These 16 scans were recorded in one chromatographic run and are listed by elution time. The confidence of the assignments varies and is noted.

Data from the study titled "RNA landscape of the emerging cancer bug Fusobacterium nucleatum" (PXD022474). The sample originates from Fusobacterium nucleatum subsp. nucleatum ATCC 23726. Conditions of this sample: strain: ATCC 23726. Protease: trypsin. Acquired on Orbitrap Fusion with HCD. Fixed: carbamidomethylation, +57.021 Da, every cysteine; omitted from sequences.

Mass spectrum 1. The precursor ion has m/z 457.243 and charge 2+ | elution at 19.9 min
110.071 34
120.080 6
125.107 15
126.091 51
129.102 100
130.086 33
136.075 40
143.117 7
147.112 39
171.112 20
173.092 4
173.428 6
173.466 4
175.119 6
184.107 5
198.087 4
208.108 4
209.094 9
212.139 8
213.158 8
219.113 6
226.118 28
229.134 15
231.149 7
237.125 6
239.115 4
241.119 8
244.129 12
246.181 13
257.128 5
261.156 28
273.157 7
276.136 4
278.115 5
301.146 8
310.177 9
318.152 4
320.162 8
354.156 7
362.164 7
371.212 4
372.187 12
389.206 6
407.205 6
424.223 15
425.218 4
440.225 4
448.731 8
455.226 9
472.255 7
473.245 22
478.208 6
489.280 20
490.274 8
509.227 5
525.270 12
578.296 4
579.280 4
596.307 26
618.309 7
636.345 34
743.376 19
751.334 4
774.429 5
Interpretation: [Acetyl]-KFATYNK
P(correct): 0.90
Modifications: acetylation on the N-terminus
Molecular formula: C43H64N10O12
Intensity explained: 52%
Annotated peaks:
m/z 120.080: immonium F
m/z 129.102: y1-H2O
m/z 130.086: y1-NH3
m/z 136.075: immonium Y
m/z 143.117: a1
m/z 147.112: y1
m/z 171.112: b1
m/z 237.125: b4-NH3²⁺
m/z 244.129: y2-NH3
m/z 261.156: y2
m/z 320.162: int FAT
m/z 371.212: b3-H2O
m/z 372.187: y6²⁺
m/z 424.223: y3
m/z 448.731: prec-NH3²⁺
m/z 472.255: b4-H2O
m/z 473.245: b4-NH3
m/z 490.274: b4
m/z 525.270: y4
m/z 578.296: y5-H2O
m/z 579.280: y5-NH3
m/z 596.307: y5
m/z 743.376: y6

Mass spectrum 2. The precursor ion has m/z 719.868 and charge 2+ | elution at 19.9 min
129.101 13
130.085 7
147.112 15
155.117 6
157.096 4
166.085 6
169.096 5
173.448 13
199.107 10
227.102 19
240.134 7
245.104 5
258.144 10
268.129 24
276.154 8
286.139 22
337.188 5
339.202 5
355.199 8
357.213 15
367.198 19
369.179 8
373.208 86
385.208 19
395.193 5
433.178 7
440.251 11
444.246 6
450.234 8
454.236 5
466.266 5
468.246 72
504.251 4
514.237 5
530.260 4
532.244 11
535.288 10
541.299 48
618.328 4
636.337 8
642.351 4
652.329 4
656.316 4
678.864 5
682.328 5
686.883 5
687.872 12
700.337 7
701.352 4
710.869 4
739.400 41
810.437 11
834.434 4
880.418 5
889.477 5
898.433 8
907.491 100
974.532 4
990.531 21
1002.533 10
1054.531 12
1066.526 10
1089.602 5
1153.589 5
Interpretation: [Formyl]-KEVM[Oxidation]PAPTPAPEK
P(correct): 0.90
Modifications: formylation on the N-terminus and oxidation on M4
Molecular formula: C63H103N15O21S
Intensity explained: 84%
Annotated peaks:
m/z 129.101: a1
m/z 130.085: y1-NH3
m/z 147.112: y1
m/z 157.096: b1
m/z 169.096: int PA
m/z 199.107: int PT
m/z 227.102: int PE
m/z 258.144: a2
m/z 268.129: b2-H2O
m/z 276.154: y2
m/z 286.139: b2
m/z 355.199: y3-H2O
m/z 357.213: a3
m/z 367.198: b3-H2O
m/z 373.208: y3
m/z 385.208: b3
m/z 395.193: int PAPE
m/z 444.246: y4
m/z 468.246: b4-CH4SO
m/z 504.251: a4
m/z 514.237: b4-H2O
m/z 532.244: b4
m/z 535.288: int PAPTPA
m/z 541.299: y5
m/z 636.337: b6-CH4SO
m/z 642.351: y6
m/z 682.328: b6-H2O
m/z 687.872: prec-CH4SO²⁺
m/z 700.337: b6
m/z 710.869: prec-H2O²⁺
m/z 739.400: y7
m/z 810.437: y8
m/z 834.434: b8-CH4SO
m/z 880.418: b8-H2O
m/z 889.477: y9-H2O
m/z 898.433: b8
m/z 907.491: y9
m/z 990.531: y10-CH4SO
m/z 1054.531: y10
m/z 1066.526: b10
m/z 1089.602: y11-CH4SO
m/z 1153.589: y11

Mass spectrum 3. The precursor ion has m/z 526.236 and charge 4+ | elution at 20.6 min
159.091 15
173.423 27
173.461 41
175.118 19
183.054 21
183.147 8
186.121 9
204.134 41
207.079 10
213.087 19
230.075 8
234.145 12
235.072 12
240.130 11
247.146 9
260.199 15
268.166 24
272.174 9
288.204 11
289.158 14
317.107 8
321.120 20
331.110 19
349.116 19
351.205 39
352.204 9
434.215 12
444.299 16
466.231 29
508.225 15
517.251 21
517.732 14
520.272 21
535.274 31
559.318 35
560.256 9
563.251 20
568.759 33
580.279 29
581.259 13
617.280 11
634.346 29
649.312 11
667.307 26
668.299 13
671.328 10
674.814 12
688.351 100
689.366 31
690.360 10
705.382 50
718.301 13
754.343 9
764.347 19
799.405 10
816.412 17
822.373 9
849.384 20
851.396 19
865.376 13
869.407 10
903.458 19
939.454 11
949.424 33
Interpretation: KYLDEDEKDPN[Deamidated]SSNDFGK
P(correct): 0.85
Other possibilities: KYLDEDEKDPNSSN[Deamidated]DFGK (0.05)
Modifications: deamidation on N11
Molecular formula: C89H132N22O37
Intensity explained: 27%
Annotated peaks for the first candidate:
m/z 204.134: y2
m/z 317.107: int SND
m/z 351.205: y3
m/z 466.231: y4
m/z 508.225: b13³⁺
m/z 520.272: b4
m/z 560.256: b9-NH3²⁺
m/z 563.251: y5-NH3
m/z 568.759: b9²⁺
m/z 580.279: y5
m/z 617.280: b10²⁺
m/z 649.312: b5
m/z 667.307: y6
m/z 718.301: b12²⁺
m/z 754.343: y7
m/z 764.347: b6

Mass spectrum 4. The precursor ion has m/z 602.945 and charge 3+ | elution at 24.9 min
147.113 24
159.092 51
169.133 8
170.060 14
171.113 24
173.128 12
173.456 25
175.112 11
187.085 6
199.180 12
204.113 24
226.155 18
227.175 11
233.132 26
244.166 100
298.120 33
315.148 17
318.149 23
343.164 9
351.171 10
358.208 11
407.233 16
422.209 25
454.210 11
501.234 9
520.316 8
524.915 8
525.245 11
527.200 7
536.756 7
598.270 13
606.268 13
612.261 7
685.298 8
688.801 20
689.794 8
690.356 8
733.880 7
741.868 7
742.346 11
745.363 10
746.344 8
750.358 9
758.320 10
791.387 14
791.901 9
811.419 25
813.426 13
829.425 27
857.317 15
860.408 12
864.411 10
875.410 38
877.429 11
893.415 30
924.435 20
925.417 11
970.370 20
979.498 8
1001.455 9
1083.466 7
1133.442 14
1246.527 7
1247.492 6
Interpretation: GLM[Oxidation]LGSCAHNN[Deamidated]DIYPK
P(correct): 0.75
Other possibilities: GLM[Oxidation]LGSCAHN[Deamidated]NDIYPK (0.20)
Annotated peaks for the first candidate:
m/z 147.113: y1
m/z 171.113: b2
m/z 226.155: y2-H2O
m/z 244.166: y2
m/z 318.149: b3
m/z 407.233: y3
m/z 501.234: y8²⁺
m/z 520.316: y4
m/z 536.756: y9²⁺
m/z 688.801: y12²⁺
m/z 750.358: y6
m/z 864.411: y7
m/z 875.410: y15²⁺
m/z 925.417: b9-H2O
m/z 1001.455: y8

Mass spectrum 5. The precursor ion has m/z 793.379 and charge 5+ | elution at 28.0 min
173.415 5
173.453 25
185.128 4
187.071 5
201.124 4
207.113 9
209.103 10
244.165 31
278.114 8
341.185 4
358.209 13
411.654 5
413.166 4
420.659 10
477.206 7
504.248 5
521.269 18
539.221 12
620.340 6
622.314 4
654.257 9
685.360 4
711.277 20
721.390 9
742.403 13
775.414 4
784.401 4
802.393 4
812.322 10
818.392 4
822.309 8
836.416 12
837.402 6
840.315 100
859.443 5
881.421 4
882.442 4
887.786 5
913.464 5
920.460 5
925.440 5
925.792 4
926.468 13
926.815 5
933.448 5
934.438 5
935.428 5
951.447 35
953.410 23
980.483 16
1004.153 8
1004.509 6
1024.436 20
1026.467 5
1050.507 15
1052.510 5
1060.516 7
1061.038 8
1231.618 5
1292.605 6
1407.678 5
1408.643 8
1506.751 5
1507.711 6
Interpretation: AHGSGEN[Deamidated]GEIAYNSLNNIKEEVKVDNQVDDTVYNPK isolated at M+1
P(correct): 0.90
Modifications: deamidation on N7
Molecular formula: C168H261N47O64
Intensity explained: 67%
Annotated peaks:
m/z 185.128: int IA
m/z 187.071: int GE
m/z 201.124: int SL
m/z 209.103: b2
m/z 244.165: y2
m/z 278.114: int YN
m/z 341.185: y3-NH3
m/z 358.209: y3
m/z 411.654: b9-H2O²⁺
m/z 420.659: b9²⁺
m/z 477.206: b10²⁺
m/z 504.248: y4-NH3
m/z 521.269: y4
m/z 539.221: b6
m/z 620.340: y5
m/z 654.257: b7
m/z 711.277: b8
m/z 721.390: y6
m/z 812.322: a9
m/z 818.392: y7-H2O
m/z 822.309: b9-H2O
m/z 836.416: y7
m/z 840.315: b9
m/z 887.786: y23³⁺
m/z 925.792: y24³⁺
m/z 933.448: y8-H2O
m/z 951.447: y8
m/z 953.410: b10
m/z 1024.436: b11
m/z 1050.507: y9
m/z 1060.516: y18²⁺
m/z 1292.605: y11

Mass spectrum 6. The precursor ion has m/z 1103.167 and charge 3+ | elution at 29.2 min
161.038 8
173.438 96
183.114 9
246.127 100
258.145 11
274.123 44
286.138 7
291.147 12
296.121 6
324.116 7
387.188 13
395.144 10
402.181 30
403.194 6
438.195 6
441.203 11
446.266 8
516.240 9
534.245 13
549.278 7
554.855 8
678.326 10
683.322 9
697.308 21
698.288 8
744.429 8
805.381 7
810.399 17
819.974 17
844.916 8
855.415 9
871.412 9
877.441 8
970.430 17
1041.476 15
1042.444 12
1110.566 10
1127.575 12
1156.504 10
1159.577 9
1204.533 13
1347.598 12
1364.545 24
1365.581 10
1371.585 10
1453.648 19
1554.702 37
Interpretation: CLQPDTRPGIKFDDEGICYACLYEEEK isolated at M+1
P(correct): 0.90
Modifications: only the fixed ones
Molecular formula: C142H216N36O49S3
Intensity explained: 46%
Annotated peaks:
m/z 246.127: a2
m/z 258.145: y2-H2O
m/z 274.123: b2
m/z 387.188: y3-H2O
m/z 395.144: int CYA
m/z 402.181: b3
m/z 516.240: y4-H2O
m/z 534.245: y4
m/z 697.308: y5
m/z 698.288: b6-NH3
m/z 810.399: y6
m/z 871.412: b7
m/z 970.430: y7
m/z 1041.476: y8
m/z 1204.533: y9
m/z 1364.545: y10

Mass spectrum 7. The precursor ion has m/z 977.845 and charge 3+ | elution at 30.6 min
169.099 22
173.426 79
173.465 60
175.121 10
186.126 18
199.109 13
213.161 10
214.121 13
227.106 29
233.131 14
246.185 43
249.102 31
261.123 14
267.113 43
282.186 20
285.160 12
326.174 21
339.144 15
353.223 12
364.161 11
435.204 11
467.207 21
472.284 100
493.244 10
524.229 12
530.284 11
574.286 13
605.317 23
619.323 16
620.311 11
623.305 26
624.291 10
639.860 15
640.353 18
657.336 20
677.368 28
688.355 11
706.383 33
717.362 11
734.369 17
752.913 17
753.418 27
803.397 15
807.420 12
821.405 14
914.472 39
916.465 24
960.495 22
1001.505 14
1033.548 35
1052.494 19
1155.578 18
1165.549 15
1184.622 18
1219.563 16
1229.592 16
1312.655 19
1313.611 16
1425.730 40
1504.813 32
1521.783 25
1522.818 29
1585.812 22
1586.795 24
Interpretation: SGGHQGVKADDLFIPEHQLESIVPEVK isolated at M+2
P(correct): 0.45
Other possibilities: SGGHQGVKADDLFLPEHQLESIVPEVK isolated at M+2 (0.45)
Annotated peaks for the first candidate:
m/z 246.185: y2
m/z 285.160: int QGV
m/z 326.174: int VPE
m/z 339.144: b4
m/z 467.207: b5
m/z 472.284: y4
m/z 524.229: b6
m/z 574.286: b12-H2O²⁺
m/z 623.305: b7
m/z 639.860: y11²⁺
m/z 734.369: b8-NH3
m/z 752.913: y13²⁺
m/z 753.418: y13²⁺ M+1
m/z 1052.494: b11
m/z 1165.549: b12
m/z 1312.655: b13
m/z 1425.730: b14
m/z 1504.813: y13

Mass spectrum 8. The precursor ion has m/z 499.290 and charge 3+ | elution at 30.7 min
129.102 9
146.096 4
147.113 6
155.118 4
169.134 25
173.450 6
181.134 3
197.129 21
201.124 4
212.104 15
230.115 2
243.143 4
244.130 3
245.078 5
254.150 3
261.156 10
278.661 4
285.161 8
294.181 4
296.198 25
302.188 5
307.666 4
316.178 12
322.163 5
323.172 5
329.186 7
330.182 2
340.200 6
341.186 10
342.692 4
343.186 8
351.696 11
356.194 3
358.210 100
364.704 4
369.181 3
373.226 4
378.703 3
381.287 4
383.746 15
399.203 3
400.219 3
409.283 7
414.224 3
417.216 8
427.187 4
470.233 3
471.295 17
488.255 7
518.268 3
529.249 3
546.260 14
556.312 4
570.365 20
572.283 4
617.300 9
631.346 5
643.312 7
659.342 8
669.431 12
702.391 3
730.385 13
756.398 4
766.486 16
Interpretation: [Delta:H(2)C(2)]-FKDEIAPVVIPNK
P(correct): 0.85
Modifications: an acetaldehyde adduct on the N-terminus
Intensity explained: 70%
Annotated peaks:
m/z 129.102: y1-H2O
m/z 146.096: a1
m/z 147.113: y1
m/z 169.134: int PV-CO
m/z 197.129: int PV
m/z 212.104: int PN
m/z 244.130: y2-NH3
m/z 245.078: int DE
m/z 261.156: y2
m/z 285.161: b2-NH3
m/z 296.198: int PVV
m/z 302.188: b2
m/z 340.200: y3-H2O
m/z 341.186: y3-NH3
m/z 358.210: y3
m/z 383.746: y7²⁺
m/z 399.203: b3-H2O
m/z 409.283: int PVVI
m/z 414.224: b7²⁺
m/z 417.216: b3
m/z 471.295: y4
m/z 546.260: b4
m/z 570.365: y5
m/z 631.346: a5
m/z 659.342: b5
m/z 669.431: y6
m/z 730.385: b6
m/z 766.486: y7

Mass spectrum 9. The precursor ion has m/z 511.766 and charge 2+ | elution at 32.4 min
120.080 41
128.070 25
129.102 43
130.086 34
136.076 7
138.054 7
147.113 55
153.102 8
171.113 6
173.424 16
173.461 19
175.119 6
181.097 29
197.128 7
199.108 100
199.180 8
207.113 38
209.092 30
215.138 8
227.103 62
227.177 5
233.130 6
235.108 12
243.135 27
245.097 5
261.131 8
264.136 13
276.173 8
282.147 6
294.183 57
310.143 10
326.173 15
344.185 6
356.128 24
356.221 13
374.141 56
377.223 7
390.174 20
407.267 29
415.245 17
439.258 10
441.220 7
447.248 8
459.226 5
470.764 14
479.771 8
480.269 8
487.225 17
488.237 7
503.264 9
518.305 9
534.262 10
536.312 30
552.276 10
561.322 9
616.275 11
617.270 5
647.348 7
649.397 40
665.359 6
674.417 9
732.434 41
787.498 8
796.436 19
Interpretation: [Delta:H(2)C(2)]-EAM[Oxidation]IELFK
P(correct): 0.30
Other possibilities: [Delta:H(2)C(2)]-EAM[Oxidation]LELFK (0.30); [Delta:H(2)C(2)]-EAM[Oxidation]IEIFK (0.30)
Annotated peaks for the first candidate:
m/z 120.080: immonium F
m/z 128.070: a1
m/z 129.102: y1-H2O
m/z 130.086: y1-NH3
m/z 147.113: y1
m/z 199.108: a2
m/z 209.092: b2-H2O
m/z 215.138: int IE-CO
m/z 227.103: b2
m/z 243.135: int IE
m/z 261.131: int M[Oxidation]I
m/z 276.173: y2-H2O
m/z 294.183: y2
m/z 310.143: b3-CH4SO
m/z 356.128: b3-H2O
m/z 356.221: int IEL
m/z 374.141: b3
m/z 390.174: int M[Oxidation]IE
m/z 407.267: y3
m/z 479.771: prec-CH4SO²⁺
m/z 480.269: prec-CH4SO²⁺ M+1
m/z 487.225: b4
m/z 518.305: y4-H2O
m/z 536.312: y4
m/z 616.275: b5
m/z 649.397: y5
m/z 665.359: b6-CH4SO
m/z 732.434: y6-CH4SO
m/z 796.436: y6

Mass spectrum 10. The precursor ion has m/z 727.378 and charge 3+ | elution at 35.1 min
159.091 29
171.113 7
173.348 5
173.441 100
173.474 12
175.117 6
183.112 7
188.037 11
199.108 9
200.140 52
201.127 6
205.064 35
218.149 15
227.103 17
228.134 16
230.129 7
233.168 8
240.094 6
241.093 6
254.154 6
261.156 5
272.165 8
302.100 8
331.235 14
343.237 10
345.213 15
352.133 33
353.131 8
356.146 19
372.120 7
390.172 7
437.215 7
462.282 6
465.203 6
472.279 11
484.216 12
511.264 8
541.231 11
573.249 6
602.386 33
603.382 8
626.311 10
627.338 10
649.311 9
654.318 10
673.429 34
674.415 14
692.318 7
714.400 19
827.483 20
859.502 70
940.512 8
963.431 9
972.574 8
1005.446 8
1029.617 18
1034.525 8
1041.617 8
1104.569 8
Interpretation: GM[Oxidation]FITTPEEQGIWAGTILAK isolated at M+1
P(correct): 0.90
Modifications: oxidation on M2
Molecular formula: C99H155N23O30S
Intensity explained: 43%
Annotated peaks:
m/z 159.091: immonium W
m/z 200.140: y2-H2O
m/z 201.127: y2-NH3
m/z 205.064: b2
m/z 218.149: y2
m/z 331.235: y3
m/z 352.133: b3
m/z 356.146: int PEE
m/z 602.386: y6
m/z 649.311: b6-H2O
m/z 673.429: y7
m/z 859.502: y8
m/z 972.574: y9
m/z 1029.617: y10

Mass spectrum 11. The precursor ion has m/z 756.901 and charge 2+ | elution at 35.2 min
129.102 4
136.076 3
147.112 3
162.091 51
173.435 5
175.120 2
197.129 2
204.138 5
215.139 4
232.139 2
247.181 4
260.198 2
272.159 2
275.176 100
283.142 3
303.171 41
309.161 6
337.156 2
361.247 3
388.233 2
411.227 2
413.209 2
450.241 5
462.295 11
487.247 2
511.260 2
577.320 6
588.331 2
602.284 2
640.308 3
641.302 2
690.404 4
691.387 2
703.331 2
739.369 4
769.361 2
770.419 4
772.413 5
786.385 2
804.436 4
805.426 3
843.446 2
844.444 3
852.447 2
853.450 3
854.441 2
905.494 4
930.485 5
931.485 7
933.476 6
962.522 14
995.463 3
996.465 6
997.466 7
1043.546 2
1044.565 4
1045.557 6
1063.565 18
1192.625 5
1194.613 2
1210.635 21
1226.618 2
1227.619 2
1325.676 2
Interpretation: [Delta:H(2)C(2)]-IYFTGTNLDTTIK
P(correct): 0.85
Modifications: an acetaldehyde adduct on the N-terminus
Intensity explained: 58%
Annotated peaks:
m/z 129.102: y1-H2O
m/z 136.076: immonium Y
m/z 147.112: y1
m/z 197.129: int TI-H2O
m/z 215.139: int TI
m/z 260.198: y2
m/z 275.176: a2
m/z 303.171: b2
m/z 361.247: y3
m/z 450.241: b3
m/z 462.295: y4
m/z 577.320: y5
m/z 690.404: y6
m/z 804.436: y7
m/z 905.494: y8
m/z 962.522: y9
m/z 1045.557: y10-H2O
m/z 1063.565: y10
m/z 1192.625: y11-H2O
m/z 1210.635: y11

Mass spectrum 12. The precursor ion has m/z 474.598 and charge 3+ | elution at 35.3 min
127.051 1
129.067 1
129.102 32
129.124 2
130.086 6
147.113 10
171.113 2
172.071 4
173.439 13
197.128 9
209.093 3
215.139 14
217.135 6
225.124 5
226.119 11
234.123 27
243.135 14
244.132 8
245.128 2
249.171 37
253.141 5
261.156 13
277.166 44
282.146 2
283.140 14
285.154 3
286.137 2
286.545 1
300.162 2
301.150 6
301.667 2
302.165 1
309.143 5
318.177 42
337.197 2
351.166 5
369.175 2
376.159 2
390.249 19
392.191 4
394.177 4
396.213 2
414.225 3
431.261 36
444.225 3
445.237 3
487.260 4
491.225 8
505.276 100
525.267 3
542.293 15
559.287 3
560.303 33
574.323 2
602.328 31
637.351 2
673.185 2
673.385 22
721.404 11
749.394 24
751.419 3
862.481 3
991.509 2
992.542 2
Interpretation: [Delta:H(2)C(2)]-LHLDPFLEIGNK
P(correct): 0.90
Modifications: an acetaldehyde adduct on the N-terminus
Intensity explained: 79%
Annotated peaks:
m/z 129.102: y1-H2O
m/z 130.086: y1-NH3
m/z 147.113: y1
m/z 171.113: int IG
m/z 172.071: int GN
m/z 215.139: int LE-CO
m/z 217.135: int PF-CO
m/z 225.124: int LE-H2O
m/z 243.135: int LE
m/z 244.132: y2-NH3
m/z 245.128: int PF
m/z 249.171: a2
m/z 253.141: b4²⁺
m/z 261.156: y2
m/z 277.166: b2
m/z 285.154: int IGN
m/z 301.150: y3-NH3
m/z 301.667: b5²⁺
m/z 318.177: y3
m/z 337.197: y6²⁺
m/z 390.249: b3
m/z 431.261: y4
m/z 487.260: b4-H2O
m/z 505.276: b4
m/z 542.293: y5-H2O
m/z 560.303: y5
m/z 602.328: b5
m/z 673.385: y6
m/z 721.404: a6
m/z 749.394: b6
m/z 862.481: b7

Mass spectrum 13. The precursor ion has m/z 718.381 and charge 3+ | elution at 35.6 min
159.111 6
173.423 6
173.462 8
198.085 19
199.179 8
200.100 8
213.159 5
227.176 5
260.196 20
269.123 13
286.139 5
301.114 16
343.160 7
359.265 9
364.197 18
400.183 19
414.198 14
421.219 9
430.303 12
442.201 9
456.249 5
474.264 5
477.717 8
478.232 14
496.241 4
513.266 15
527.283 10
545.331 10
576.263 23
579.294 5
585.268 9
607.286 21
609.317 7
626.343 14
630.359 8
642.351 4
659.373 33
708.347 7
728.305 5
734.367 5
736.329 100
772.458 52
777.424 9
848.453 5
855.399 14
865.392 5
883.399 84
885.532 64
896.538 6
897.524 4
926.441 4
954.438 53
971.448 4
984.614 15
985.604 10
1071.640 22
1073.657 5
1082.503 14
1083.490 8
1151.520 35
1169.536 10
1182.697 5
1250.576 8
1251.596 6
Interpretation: [Formyl]-VVHGGEEFAQSVLINDAVLK
P(correct): 0.80
Annotated peaks:
m/z 199.179: int LI-CO
m/z 213.159: int VL
m/z 227.176: int LI
m/z 260.196: y2
m/z 286.139: int DAV
m/z 301.114: int NDA
m/z 343.160: int IND
m/z 359.265: y3
m/z 364.197: b3
m/z 400.183: int NDAV
m/z 414.198: int INDA
m/z 421.219: b4
m/z 430.303: y4
m/z 442.201: b8²⁺
m/z 456.249: int LIND
m/z 477.717: b9²⁺
m/z 478.232: b5
m/z 545.331: y5
m/z 576.263: b11-H2O²⁺
m/z 585.268: b11²⁺
m/z 607.286: b6
m/z 642.351: y6-NH3
m/z 659.373: y6
m/z 736.329: b7
m/z 772.458: y7
m/z 855.399: a8
m/z 865.392: b8-H2O
m/z 883.399: b8
m/z 885.532: y8
m/z 926.441: a9
m/z 954.438: b9
m/z 984.614: y9
m/z 1071.640: y10
m/z 1082.503: b10
m/z 1151.520: b11-H2O
m/z 1169.536: b11
m/z 1250.576: b12-H2O

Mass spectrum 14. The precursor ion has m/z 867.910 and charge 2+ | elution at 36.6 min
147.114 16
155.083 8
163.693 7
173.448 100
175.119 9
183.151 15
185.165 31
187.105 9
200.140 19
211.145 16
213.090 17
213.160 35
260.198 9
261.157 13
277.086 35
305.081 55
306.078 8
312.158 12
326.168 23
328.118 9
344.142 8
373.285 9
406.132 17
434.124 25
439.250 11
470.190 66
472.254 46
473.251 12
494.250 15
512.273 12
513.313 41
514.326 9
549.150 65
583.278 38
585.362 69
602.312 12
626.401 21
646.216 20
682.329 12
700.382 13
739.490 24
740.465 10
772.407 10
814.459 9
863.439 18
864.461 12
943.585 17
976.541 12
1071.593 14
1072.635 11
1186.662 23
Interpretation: [Acetyl]-M[Oxidation]DEDPLLYDPDIIK
P(correct): 0.90
Modifications: acetylation on the N-terminus and oxidation on M1
Molecular formula: C77H119N15O28S
Intensity explained: 32%
Annotated peaks:
m/z 147.114: y1
m/z 260.198: y2
m/z 277.086: a2
m/z 305.081: b2
m/z 328.118: int DPD
m/z 373.285: y3
m/z 406.132: a3
m/z 434.124: b3
m/z 549.150: b4
m/z 585.362: y5
m/z 700.382: y6
m/z 976.541: y8
m/z 1186.662: y10

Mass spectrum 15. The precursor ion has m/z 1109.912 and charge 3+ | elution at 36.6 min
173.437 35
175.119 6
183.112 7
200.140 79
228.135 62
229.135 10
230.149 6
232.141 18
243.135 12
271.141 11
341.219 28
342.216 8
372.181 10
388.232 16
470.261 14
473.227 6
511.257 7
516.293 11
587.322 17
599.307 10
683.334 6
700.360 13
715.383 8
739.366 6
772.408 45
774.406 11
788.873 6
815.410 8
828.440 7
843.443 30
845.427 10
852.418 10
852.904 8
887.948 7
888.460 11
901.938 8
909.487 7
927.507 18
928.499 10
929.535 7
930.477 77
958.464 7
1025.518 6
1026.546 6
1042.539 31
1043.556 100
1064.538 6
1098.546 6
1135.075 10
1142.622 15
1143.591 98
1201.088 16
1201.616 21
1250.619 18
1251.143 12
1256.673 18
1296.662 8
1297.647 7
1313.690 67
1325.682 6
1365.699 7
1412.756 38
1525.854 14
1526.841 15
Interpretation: NILEETKVDPANIDEVIVGNVLSAGQAQGVGR with a sodium ion in place of a proton (+21.982 Da); the site is not settled
P(correct): 0.90
Annotated peaks:
m/z 175.119: y1
m/z 200.140: a2
m/z 228.135: b2
m/z 230.149: int TK
m/z 232.141: y2
m/z 243.135: int LE
m/z 271.141: int VGN
m/z 341.219: b3
m/z 388.232: y4
m/z 470.261: b4
m/z 473.227: int LEET
m/z 516.293: y5
m/z 587.322: y6
m/z 599.307: b5
m/z 683.334: b6-NH3
m/z 700.360: b6
m/z 715.383: y7
m/z 772.408: y8
m/z 828.440: b7
m/z 843.443: y9
m/z 852.418: b15²⁺
m/z 901.938: b16²⁺
m/z 909.487: b8-H2O
m/z 927.507: b8
m/z 930.477: y10
m/z 1025.518: b9-NH3
m/z 1026.546: y11-NH3
m/z 1042.539: b9
m/z 1043.556: y11
m/z 1135.075: y23-NH3²⁺
m/z 1142.622: y12
m/z 1143.591: y23²⁺
m/z 1201.088: y24²⁺
m/z 1250.619: y25²⁺
m/z 1256.673: y13
m/z 1296.662: y14-NH3
m/z 1313.690: y14
m/z 1412.756: y15
m/z 1525.854: y16

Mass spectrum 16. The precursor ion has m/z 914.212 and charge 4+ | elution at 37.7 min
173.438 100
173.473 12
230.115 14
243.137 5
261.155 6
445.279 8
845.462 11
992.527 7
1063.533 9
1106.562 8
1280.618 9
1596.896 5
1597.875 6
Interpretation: TVRPEVYFACGISGAIQHVAGM[Oxidation]EESEFIIAINK isolated at M+1
P(correct): 0.60
Annotated peaks:
m/z 261.155: y2
m/z 445.279: y4
m/z 845.462: b7
m/z 992.527: b8
m/z 1280.618: b11